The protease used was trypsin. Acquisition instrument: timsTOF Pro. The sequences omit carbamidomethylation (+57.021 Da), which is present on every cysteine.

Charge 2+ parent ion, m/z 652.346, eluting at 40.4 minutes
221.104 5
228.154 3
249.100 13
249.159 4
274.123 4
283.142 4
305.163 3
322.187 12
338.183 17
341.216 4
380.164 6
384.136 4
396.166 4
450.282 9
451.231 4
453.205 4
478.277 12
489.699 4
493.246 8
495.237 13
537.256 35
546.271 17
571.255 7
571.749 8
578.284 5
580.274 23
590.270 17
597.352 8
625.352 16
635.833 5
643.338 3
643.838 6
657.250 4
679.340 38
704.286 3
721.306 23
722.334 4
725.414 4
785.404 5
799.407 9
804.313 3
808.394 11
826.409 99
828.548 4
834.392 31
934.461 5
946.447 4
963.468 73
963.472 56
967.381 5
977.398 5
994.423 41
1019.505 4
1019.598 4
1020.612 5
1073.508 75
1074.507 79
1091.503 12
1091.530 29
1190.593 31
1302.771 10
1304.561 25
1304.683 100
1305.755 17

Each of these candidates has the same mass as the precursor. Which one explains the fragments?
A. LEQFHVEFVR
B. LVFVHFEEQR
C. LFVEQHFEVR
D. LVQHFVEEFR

The answer is D. Matches among the b and y ions: 1 for A, 3 for B, 2 for C and 12 for D.

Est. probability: 0.99
Fragment annotation: y2-NH3 at 305.163, y2 at 322.187, b3 at 341.216, a4 at 450.282, y3 at 451.231, b4 at 478.277, y8-H2O²⁺ at 537.256, y8²⁺ at 546.271, y4 at 580.274, a5 at 597.352, b5 at 625.352, precursor-H2O²⁺ at 643.338, precursor-NH3²⁺ at 643.838, y5 at 679.340, y6-H2O at 808.394, y6 at 826.409, y7-NH3 at 946.447, y7 at 963.468, y8-H2O at 1073.508, y8-NH3 at 1074.507, y8 at 1091.530, y9 at 1190.593